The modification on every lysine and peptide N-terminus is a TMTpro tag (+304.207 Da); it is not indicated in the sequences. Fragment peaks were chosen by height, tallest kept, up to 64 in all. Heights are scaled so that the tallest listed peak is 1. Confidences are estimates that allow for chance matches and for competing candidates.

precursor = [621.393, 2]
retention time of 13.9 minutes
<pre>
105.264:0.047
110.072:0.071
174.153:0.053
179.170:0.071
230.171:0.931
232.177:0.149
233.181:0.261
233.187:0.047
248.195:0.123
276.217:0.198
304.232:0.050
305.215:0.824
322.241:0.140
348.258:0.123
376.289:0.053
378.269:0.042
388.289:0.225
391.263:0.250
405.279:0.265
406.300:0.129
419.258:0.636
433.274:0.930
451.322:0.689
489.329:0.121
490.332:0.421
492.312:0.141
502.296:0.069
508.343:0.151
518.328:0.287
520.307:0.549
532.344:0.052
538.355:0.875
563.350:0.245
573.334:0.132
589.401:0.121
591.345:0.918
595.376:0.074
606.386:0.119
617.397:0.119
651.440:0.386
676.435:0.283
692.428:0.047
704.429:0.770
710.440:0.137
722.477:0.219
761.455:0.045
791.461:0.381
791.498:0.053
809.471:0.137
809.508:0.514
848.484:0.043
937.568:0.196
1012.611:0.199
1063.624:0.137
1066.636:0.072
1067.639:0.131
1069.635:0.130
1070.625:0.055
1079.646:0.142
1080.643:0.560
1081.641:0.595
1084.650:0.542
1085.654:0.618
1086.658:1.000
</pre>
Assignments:
m/z 305.215: tag ion
m/z 348.258: a1
m/z 405.279: a2
m/z 433.274: b2
m/z 451.322: y1
m/z 492.312: a3
m/z 502.296: b3-H2O
m/z 520.307: b3
m/z 538.355: y2
m/z 563.350: a4
m/z 573.334: b4-H2O
m/z 591.345: b4
m/z 651.440: y3
m/z 676.435: a5
m/z 704.429: b5
m/z 722.477: y4
m/z 791.461: b6
m/z 791.498: y5-H2O
m/z 809.508: y5
Rank 1: AGSAISK
Estimated probability: 0.98
Alternative assignments: -
Modified residues: only the fixed ones
Calculated monoisotopic mass: 1240.7636 Da
Share of listed intensity explained: 46%
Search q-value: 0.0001
Species: Mus musculus
Neutral mass: 1240.771 Da

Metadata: The sample under study is from Mus musculus. Experimental condition: run type: fraction series; material: liver; fraction: 48. The digest was prepared with trypsin. Spectra were acquired by HCD fragmentation; the instrument was Orbitrap Exploris 480.